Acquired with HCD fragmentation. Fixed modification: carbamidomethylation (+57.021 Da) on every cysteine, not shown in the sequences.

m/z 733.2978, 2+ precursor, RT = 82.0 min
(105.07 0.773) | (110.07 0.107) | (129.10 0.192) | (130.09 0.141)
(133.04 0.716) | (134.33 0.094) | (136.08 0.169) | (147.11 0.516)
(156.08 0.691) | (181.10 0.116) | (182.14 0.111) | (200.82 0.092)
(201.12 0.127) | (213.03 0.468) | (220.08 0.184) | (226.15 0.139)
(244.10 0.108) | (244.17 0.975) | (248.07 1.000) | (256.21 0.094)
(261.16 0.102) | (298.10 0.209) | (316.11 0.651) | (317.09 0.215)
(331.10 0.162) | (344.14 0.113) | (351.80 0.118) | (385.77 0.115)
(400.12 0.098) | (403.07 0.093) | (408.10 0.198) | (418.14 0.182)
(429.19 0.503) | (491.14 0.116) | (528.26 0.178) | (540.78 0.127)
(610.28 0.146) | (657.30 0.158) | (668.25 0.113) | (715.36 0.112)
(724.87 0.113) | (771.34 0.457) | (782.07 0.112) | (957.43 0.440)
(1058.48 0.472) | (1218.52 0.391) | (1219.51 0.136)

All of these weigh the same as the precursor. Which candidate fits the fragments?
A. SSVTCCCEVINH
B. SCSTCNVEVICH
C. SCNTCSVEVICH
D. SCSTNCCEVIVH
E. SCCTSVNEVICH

SCCTSVNEVICH, choice E. Matching the b and y ions to the spectrum gives 2 for A, 7 for B, 7 for C, 3 for D and 11 for E.

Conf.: almost certain
Annotation: 110.07 = immonium H, 133.04 = immonium C(cam), 156.08 = y1, 220.08 = a2, 248.07 = b2, 298.10 = y2-H2O, 316.11 = y2, 408.10 = b3, 429.19 = y3, 491.14 = b4-H2O, 528.26 = y4, 657.30 = y5, 771.34 = y6, 957.43 = y8, 1058.48 = y9, 1218.52 = y10